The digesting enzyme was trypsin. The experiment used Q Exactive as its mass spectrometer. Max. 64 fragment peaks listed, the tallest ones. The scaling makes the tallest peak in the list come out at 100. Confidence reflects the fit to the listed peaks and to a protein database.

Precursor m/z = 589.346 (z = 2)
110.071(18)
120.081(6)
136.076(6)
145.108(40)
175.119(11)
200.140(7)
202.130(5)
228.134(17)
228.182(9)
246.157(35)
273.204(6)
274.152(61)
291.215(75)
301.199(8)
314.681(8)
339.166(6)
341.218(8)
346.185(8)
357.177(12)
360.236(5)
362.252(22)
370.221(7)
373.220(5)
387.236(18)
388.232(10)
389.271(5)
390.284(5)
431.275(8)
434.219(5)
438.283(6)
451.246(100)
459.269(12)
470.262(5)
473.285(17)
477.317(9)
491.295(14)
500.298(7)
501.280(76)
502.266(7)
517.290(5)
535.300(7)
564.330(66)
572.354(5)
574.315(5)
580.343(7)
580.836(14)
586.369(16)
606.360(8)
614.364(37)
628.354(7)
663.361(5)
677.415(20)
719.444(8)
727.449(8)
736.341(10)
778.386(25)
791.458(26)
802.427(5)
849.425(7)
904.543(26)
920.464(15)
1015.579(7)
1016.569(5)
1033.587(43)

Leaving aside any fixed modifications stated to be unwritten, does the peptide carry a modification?
Yes, this peptide carries an iTRAQ 4-plex tag on the N-terminus, carbamidomethylation on C6 and an iTRAQ 4-plex tag on K7.

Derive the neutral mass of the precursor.
1176.677 Da. Working: subtract the proton mass 1.00728 from the m/z, then multiply by 2.

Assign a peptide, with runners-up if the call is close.
[iTRAQ4plex]-ELNIIC[Carbamidomethyl]K[iTRAQ4plex] (firm, 99%)

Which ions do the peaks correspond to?
whole tag (145.108); int(LN-CO) (200.140); int(LN) (228.134); a1 (246.157); y1-H2O (273.204); b1 (274.152); y1 (291.215); int(LNI) (341.218); b2 (387.236); y2-NH3 (434.219); y2 (451.246); a3 (473.285); b3 (501.280); y3 (564.330); parent-H2O++ (580.343); parent-NH3++ (580.836); a4 (586.369); b4 (614.364); y4 (677.415); b5 (727.449); y5 (791.458); y6 (904.543)

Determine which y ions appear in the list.
y1, y2, y3, y4, y5 and y6.

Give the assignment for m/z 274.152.
You are looking at b1 at m/z 274.152, which corresponds to the first residue (E), charge 1+.